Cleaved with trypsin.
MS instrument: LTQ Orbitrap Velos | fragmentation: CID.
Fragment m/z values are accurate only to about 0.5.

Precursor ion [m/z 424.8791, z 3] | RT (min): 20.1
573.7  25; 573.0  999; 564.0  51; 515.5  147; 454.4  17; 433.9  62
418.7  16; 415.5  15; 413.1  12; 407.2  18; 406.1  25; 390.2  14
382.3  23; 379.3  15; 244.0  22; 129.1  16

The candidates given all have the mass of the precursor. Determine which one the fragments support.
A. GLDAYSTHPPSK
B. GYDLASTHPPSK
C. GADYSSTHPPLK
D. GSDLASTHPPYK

Pick C, GADYSSTHPPLK. b and y ions matched: 1 for A, 2 for B, 9 for C and 4 for D.

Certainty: 99%
Marked peaks: 244.0 is b3, 406.1 is y11+++, 433.9 is y8++, 515.5 is y9++, 573.0 is y10++